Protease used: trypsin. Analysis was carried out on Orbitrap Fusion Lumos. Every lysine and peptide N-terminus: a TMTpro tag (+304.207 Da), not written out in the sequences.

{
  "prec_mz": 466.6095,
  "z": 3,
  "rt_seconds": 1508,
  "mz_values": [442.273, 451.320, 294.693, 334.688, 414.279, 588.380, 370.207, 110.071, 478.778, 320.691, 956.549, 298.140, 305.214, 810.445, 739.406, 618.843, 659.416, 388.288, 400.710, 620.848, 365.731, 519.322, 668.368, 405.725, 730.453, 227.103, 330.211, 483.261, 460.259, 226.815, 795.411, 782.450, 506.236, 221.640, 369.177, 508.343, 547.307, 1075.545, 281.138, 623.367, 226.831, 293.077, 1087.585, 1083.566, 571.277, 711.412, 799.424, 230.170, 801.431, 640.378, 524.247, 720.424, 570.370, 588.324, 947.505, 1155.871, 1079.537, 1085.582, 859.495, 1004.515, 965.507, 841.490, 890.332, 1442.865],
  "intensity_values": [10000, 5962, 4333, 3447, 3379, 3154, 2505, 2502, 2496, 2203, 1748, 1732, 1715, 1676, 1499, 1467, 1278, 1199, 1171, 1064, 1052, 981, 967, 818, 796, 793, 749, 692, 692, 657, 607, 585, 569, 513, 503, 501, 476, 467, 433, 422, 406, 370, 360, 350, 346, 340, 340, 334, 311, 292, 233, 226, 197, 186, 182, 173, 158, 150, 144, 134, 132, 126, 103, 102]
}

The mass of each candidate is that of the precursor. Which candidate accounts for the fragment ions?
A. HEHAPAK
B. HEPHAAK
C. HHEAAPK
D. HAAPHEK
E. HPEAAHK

E fits best.

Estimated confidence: firm
Marked peaks: 110.071 = immonium H; 221.640 = b1²⁺; 227.103 = internal PE; 294.693 = y2²⁺; 298.140 = internal PEA; 305.214 = whole tag; 330.211 = y3²⁺; 334.688 = b3²⁺; 365.731 = y4²⁺; 369.177 = internal PEAA; 370.207 = b4²⁺; 405.725 = b5²⁺; 414.279 = a1; 442.273 = b1; 451.320 = y1; 478.778 = y6²⁺; 506.236 = internal PEAAH; 570.370 = y2-H2O; 588.380 = y2; 640.378 = a3; 659.416 = y3; 668.368 = b3; 711.412 = a4; 730.453 = y4; 739.406 = b4; 782.450 = a5; 810.445 = b5; 841.490 = y5-H2O; 859.495 = y5; 947.505 = b6; 956.549 = y6